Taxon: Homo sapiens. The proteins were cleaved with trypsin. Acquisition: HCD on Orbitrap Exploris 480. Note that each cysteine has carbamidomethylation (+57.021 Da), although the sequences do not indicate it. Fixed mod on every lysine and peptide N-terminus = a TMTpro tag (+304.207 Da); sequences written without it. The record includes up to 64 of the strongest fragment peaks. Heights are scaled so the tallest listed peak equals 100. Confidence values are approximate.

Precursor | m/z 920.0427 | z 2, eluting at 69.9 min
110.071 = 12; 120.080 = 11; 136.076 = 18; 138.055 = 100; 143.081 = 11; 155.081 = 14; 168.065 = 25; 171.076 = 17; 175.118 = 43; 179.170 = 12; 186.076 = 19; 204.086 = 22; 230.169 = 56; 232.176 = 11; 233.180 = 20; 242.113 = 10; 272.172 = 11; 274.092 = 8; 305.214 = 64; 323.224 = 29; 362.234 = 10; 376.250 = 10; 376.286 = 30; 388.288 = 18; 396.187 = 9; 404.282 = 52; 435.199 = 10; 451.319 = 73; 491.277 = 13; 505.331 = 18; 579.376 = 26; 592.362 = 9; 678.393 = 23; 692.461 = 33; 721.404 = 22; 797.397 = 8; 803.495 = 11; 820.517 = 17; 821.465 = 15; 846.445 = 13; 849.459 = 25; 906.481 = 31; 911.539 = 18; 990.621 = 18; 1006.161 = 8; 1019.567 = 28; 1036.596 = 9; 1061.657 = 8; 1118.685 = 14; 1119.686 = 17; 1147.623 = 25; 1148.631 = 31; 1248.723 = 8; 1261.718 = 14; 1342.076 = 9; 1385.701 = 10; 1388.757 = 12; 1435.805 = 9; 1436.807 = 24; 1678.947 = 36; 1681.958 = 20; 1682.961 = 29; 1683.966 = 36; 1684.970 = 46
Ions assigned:
ion	m/z
y1	451.319
whole tag	305.214
b1	404.282
y3	692.461
b7	906.481
b9 iso1	1148.631
a1	376.286
b8	1019.567
y2	579.376
b9	1147.623
b6	849.459
b4	721.404
b2	505.331
precursor-NH3(2+)	911.539
y6	990.621
y4	820.517
y8 iso1	1119.686
a6	821.465
y8	1118.685
b11	1388.757
y4-NH3	803.495
y11	1435.805
b3	592.362
y7	1061.657
Putative peptide: VTSEGAGLQLQK (confidence 0.99)
Formula: C68[13C]14H141N17[15N]4O25; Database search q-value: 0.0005; Source protein: Lysosomal alpha-glucosidase (GAA, P10253); Species: Homo sapiens